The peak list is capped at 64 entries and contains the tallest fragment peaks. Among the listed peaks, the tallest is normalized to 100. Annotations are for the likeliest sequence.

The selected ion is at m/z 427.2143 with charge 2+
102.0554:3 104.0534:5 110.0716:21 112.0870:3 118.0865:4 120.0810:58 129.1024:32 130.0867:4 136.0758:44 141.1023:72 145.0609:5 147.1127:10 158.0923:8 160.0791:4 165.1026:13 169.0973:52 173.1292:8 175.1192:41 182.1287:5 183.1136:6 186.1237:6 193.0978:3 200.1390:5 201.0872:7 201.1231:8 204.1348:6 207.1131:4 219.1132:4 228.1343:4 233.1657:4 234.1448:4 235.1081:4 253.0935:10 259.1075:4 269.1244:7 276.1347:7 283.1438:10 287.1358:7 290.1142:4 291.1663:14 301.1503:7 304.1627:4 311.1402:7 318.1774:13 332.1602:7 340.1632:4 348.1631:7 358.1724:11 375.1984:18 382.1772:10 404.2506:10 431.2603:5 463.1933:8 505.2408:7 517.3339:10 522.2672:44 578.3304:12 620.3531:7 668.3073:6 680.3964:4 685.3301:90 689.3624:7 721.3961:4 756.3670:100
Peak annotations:
y1+: 175.1192
y2+: 304.1627
y3+: 375.1984
y4+: 522.2672
y5+: 685.3301
y6+: 756.3670
b2+: 169.0973
b3+: 332.1602
y1-NH3+: 158.0923
y2-NH3+: 287.1358
y3-NH3+: 358.1724
y4-NH3+: 505.2408
y5-NH3+: 668.3073
a2+: 141.1023
internal AE: 201.0872
internal AY-CO: 207.1131
internal FA: 219.1132
internal AY: 235.1081
internal YF-CO: 283.1438
internal YF: 311.1402
internal AYF: 382.1772
Imm-E: 102.0554
Imm-R-NH3: 112.0870
Imm-F: 120.0810
Imm-Y: 136.0758
Top hit: PAYFAER, probability 0.99
Chemical formula: C40H56N10O11; Calculated mass: 852.4130 Da; Mass error: +1.2 ppm; Explained intensity: 67%; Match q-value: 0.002; Specificity: one end was not made by the enzyme; Order not shown by the fragments: none

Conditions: organism=Dreissena rostriformis bugensis. Recorded for this sample: material: digestive gland. Peptides were produced with trypsin as the protease. Analysis was carried out on Q Exactive HF-X.